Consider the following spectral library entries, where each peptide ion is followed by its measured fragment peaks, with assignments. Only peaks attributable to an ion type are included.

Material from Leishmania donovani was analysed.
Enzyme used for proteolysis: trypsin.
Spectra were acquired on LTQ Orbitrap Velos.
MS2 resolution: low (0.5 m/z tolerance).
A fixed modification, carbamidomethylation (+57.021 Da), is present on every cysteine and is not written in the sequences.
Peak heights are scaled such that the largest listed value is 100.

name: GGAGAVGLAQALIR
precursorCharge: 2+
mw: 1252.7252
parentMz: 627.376
masses: [186.08, 288.15, 314.20, 385.22, 395.24, 401.29, 413.21, 472.43, 565.44, 583.37, 600.40, 636.47, 654.46, 671.51, 782.51, 784.56, 841.58, 853.41, 940.75, 948.55]
heights: [10, 21, 19, 12, 11, 13, 10, 31, 43, 25, 42, 14, 10, 69, 11, 20, 100, 18, 16, 17]
ann: ["b3", "y2", "b5", "a6", "b6-H2O", "y3", "b6", "y4", "b8-H2O", "b8", "y5", "b9-H2O", "b9 or y6-NH3", "y6", "b10", "y7", "y8", "b11", "y9", "b12-H2O"]
Confidence: 0.99

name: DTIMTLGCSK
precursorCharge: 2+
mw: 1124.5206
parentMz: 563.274
masses: [234.13, 312.08, 330.16, 394.23, 451.10, 657.32, 665.34, 675.32, 796.39, 909.44]
heights: [14, 56, 35, 21, 100, 27, 75, 27, 88, 17]
ann: ["y2", "b3-H2O", "b3", "y3", "y4", "b6-H2O", "y6", "b6", "y7", "y8"]
Confidence: 0.99

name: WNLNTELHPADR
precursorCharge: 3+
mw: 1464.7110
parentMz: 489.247
masses: [175.10, 284.09, 301.15, 380.17, 397.22, 414.28, 419.54, 458.25, 583.53, 595.39, 708.43]
heights: [12, 42, 27, 9, 12, 9, 13, 100, 23, 26, 17]
ann: ["y1", "b2-NH3", "b2", "b6 2+", "b3-NH3", "b3", "y7 2+", "y4", "y10 2+", "y5", "y6"]
Confidence: 0.99

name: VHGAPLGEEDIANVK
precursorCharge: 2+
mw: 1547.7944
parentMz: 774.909
masses: [237.05, 294.08, 337.21, 365.04, 413.10, 641.26, 974.47, 1005.40, 1087.48, 1184.67, 1255.60, 1312.66]
heights: [21, 27, 8, 29, 5, 12, 16, 17, 14, 100, 10, 59]
ann: ["b2", "b3", "a4", "b4", "y4-H2O", "y6-H2O", "y9", "b10", "y10", "y11", "y12", "y13"]
Confidence: 0.99